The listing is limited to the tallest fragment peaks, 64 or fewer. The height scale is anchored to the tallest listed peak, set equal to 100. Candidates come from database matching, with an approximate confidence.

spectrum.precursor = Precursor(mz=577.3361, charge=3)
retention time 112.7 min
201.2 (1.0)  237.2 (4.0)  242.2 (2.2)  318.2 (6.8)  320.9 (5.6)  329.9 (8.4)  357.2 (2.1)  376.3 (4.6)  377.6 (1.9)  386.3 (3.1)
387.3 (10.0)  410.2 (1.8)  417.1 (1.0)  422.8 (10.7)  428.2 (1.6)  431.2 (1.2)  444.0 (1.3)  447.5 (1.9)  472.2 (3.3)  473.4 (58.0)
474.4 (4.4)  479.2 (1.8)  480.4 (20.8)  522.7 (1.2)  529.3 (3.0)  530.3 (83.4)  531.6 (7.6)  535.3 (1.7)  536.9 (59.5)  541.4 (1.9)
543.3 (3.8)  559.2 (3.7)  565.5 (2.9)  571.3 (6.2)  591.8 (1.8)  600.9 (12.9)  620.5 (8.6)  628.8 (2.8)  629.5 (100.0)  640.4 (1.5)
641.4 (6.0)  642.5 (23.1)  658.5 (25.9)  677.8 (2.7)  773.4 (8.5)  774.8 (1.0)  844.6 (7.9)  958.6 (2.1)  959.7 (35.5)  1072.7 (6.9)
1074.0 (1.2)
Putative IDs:
1. [TMT6plex]-EIAVMADLQGPK[TMT6plex] - 99%
Molecular formula: C71[13C]8H134N16[15N]2O22S
Calculated mass: 1728.9850 Da
Matched intensity: 86%
Bonds covered: 9 of 11
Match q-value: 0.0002
Stretches of unproven order: E1-A3
Matched peaks: y4^2+ at 329.9; y1 at 376.3; y5^2+ at 386.3; b5^2+ at 387.3; b6^2+ at 422.8; y2 at 473.4; y2 isotope at 474.4; b7^2+ at 480.4; y3 at 530.3; b8^2+ at 536.9; b3 at 543.3; b9^2+ at 600.9; b10-H2O^2+ at 620.5; b10^2+ at 629.5; y4-NH3 at 641.4; b4 at 642.5; y4 at 658.5; b5 at 773.4; b6 at 844.6; b7 at 959.7; b8 at 1072.7

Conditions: Sample species: Paratrimastix pyriformis. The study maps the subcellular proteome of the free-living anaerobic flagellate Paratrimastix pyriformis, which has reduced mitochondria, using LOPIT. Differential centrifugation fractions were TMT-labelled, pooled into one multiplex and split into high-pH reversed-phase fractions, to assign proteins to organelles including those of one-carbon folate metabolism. Sample details: material: cells; tmt channels: differential centrifugation subcellular fractions (LOPIT). The digesting enzyme was trypsin. Acquisition: CID on Orbitrap Fusion. Fragment tolerance: 0.5 m/z.